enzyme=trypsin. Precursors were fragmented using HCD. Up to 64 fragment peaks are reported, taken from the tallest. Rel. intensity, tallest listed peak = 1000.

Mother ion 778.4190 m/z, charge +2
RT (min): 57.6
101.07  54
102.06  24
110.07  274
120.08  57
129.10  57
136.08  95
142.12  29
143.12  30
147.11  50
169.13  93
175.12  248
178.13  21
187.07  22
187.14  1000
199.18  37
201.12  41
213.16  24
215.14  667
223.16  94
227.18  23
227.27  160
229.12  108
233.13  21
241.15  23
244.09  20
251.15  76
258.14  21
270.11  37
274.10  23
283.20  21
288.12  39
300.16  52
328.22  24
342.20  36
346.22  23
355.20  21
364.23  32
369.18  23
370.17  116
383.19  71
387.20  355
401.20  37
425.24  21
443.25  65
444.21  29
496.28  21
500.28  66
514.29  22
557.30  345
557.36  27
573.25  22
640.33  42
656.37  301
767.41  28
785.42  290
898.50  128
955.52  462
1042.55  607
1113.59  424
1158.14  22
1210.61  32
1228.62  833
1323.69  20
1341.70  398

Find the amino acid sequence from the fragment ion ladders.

The neutral mass of the precursor (m/z 778.4190, 2+) is 1554.823 Da.

The y ions, taken from the C-terminus, build up from water plus a proton (19.018):
y1 175.12: +156.10 = R
y3 387.20: +212.08 = maybe D + P; order not shown
y4 500.28: +113.08 = L/I
y5 557.30: +57.02 = G
y6 656.37: +99.07 = V
y7 785.42: +129.05 = E
y8 898.50: +113.08 = L/I
y9 955.52: +57.02 = G
y10 1042.55: +87.03 = S
y11 1113.59: +71.04 = A
y12 1228.62: +115.03 = D
y13 1341.70: +113.08 = L/I
Gap between the last y ion and the whole peptide (MH+): 214.13 = maybe L/I + T; order not shown

The b series is read from the N-terminus and starts from a proton (1.007):
b2 215.14: +214.13 = maybe L/I + T; order not shown
b3 328.22: +113.08 = L/I
b4 443.25: +115.03 = D
b5 514.29: +71.04 = A

Combined: {214.13}LDASGLEVGL{212.08}R. These steps give only the mass of each gap. Read L as L or I.

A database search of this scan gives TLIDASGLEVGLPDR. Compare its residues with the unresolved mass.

TL accounts for the 214.13 gap (calc. 214.132).
PD accounts for the 212.08 gap (calc. 212.080).
Its calculated mass is 1554.825 Da, and the precursor gives 1554.823.

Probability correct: 0.99
Labelled peaks:
  175.12 y1
  387.20 y3
  500.28 y4
  557.30 y5
  656.37 y6
  785.42 y7
  898.50 y8
  955.52 y9
  1042.55 y10
  1113.59 y11
  1228.62 y12
  1341.70 y13
  215.14 b2
  328.22 b3
  443.25 b4
  514.29 b5
  370.17 y3-NH3
  767.41 y7-H2O
  1210.61 y12-H2O
  1323.69 y13-H2O
  425.24 b4-H2O
  496.28 b5-H2O
  640.33 b7-H2O
  187.14 a2
  187.07 int(DA)
  199.18 int(LI-CO)
  201.12 int(ID-CO)
  227.18 int(LI)
  229.12 int(ID)
  258.14 int(SGL)
  274.10 int(DAS)
  300.16 int(IDA)
  342.20 int(LID)
  383.19 int(GLPD)
  102.06 E immonium